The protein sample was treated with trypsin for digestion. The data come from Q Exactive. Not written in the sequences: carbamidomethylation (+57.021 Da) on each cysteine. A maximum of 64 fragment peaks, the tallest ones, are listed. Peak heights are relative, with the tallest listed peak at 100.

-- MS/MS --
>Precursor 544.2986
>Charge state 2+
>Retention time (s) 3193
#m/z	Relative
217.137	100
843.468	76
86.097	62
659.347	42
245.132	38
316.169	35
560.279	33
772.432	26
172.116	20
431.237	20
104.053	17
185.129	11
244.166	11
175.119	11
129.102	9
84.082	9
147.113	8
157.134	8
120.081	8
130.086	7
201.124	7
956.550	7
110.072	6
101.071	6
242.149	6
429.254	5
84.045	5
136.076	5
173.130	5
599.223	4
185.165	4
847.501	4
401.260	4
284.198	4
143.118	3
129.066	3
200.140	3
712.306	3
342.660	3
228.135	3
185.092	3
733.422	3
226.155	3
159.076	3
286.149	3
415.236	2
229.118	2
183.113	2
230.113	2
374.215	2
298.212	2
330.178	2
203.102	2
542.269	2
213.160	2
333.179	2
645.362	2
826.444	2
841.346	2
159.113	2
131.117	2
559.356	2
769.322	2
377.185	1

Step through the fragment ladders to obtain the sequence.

Precursor at m/z 544.2986 and 2+, hence neutral mass 1086.583 Da.

We read the y series from the C-terminus, starting from water plus a proton (19.018):
y1 175.119: +156.101 = R
y3 374.215: +199.096 = a gap consistent with A + Q
y4 431.237: +57.022 = G
y5 560.279: +129.042 = E
y6 659.347: +99.068 = V
y7 772.432: +113.085 = L/I
y8 843.468: +71.036 = A
y9 956.550: +113.082 = L/I
Going from the last y ion to the whole peptide (MH+): 131.04 = M

b series, N-terminal end first, starting from the mass of a proton (1.007):
b2 245.132: +244.125 = a gap consistent with F + P, or L/I + M
b3 316.169: +71.037 = A
b4 429.254: +113.085 = L/I

These singly charged ions give only part of the sequence: MLALVEG[gap 199.096]R. Each L may be isoleucine.

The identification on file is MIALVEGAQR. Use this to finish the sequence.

199.096: AQ, 199.096 by calculation
The peptide's calculated mass is 1086.586 Da.

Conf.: 0.99
Peak identities: imm E-H2O at 84.045, imm L/I at 86.097, imm Q at 101.071, imm M at 104.053, int. GA at 129.066, int. IA-CO at 157.134, y1 at 175.119, int. IA at 185.129, int. LV-CO at 185.165, int. VE-CO at 201.124, int. LV at 213.160, a2 at 217.137, int. VE at 229.118, b2 at 245.132, int. ALV at 284.198, y2-NH3 at 286.149, int. IAL at 298.212, b3 at 316.169, y6²⁺ at 330.178, y3 at 374.215, a4 at 401.260, b4 at 429.254, y4 at 431.237, y5-H2O at 542.269, y5 at 560.279, y6 at 659.347, y7 at 772.432, y8-NH3 at 826.444, y8 at 843.468, y9 at 956.550